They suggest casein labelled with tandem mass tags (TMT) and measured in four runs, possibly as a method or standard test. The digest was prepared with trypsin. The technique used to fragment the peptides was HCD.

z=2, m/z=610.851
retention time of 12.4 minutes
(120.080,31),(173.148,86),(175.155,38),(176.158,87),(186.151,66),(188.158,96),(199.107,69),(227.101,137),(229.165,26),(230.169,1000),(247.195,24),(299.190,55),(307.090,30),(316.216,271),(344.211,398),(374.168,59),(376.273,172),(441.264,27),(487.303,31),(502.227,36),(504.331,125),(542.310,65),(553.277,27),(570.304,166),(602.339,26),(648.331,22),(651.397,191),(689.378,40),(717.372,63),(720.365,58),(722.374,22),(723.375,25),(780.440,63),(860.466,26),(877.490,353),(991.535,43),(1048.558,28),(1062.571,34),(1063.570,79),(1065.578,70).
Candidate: [+229.1629]-GPQ[+0.9840]GFQK[+229.1629] (prob. 55%) / [+229.1629]-GPGQ[+0.9840]FQK[+229.1629] (prob. 35%)
Observed mass: 1219.687 Da
Peak annotations, assuming the first:
120.080: imm F
230.169: tag ion
376.273: y1
487.303: y2-NH3
504.331: y2
542.310: a4
553.277: b4-NH3
570.304: b4
602.339: precursor-NH3^2+
651.397: y3
689.378: a5
717.372: b5